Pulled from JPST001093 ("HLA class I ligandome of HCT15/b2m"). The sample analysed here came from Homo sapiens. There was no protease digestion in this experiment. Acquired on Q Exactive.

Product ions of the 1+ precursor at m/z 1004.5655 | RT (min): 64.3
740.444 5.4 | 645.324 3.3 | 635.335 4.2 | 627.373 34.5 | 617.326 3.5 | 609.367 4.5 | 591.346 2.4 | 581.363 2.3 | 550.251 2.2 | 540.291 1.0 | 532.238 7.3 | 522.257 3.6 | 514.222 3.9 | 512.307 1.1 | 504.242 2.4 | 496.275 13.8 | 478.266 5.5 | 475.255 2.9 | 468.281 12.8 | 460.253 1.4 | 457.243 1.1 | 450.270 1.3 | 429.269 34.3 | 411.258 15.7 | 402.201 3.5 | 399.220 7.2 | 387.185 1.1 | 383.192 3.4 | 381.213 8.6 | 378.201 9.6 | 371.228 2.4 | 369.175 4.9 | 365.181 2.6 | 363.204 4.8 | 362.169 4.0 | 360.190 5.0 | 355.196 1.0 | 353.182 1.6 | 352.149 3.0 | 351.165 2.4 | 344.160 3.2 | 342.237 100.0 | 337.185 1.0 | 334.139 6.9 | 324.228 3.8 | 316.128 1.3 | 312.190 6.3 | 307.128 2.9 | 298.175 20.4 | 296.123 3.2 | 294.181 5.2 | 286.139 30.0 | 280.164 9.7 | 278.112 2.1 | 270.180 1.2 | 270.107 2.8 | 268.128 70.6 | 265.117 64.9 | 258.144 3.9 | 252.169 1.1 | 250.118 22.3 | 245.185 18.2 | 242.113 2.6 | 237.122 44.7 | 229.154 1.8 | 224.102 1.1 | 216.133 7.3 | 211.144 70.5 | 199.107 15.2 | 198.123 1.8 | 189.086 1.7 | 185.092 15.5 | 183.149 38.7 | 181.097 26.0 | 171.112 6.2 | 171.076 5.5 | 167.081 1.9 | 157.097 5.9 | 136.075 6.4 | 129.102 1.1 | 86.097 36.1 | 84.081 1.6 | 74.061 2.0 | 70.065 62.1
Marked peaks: y2 245.185; y3 342.237; y4 429.269; y6 627.373; b2 265.117; b3 378.201; b4 475.255; y3-H2O 324.228; y4-H2O 411.258; y5-H2O 512.307; b4-H2O 457.243; b6-H2O 645.324; a1 74.061; a2 237.122; SP-CO internal 157.097; SP-H2O internal 167.081; TS-H2O internal 171.076; PT-CO internal 171.112; PT-H2O internal 181.097; LP-CO internal 183.149; SP internal 185.092; TS internal 189.086; PT internal 199.107; LP internal 211.144; PTS-H2O internal 268.128; SPL-H2O internal 280.164; PTS internal 286.139; LPT-H2O internal 294.181; SPL internal 298.175; LPT internal 312.190; PTSP internal 383.192; LPTS internal 399.220; PTSPL internal 496.275; imm. P 70.065; imm. L/I 86.097; imm. Y 136.075
First choice: TYLPTSPLL (confidence 0.99)
Calculated monoisotopic mass: 1003.5590 Da; Precursor error: -0.8 ppm; Cleavages seen: 6 of 8; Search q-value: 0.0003; From protein: Nardilysin (NRDC, O43847); Location: 1116-1124; Neutral mass: 1003.558 Da; Order taken from the database: T1-Y2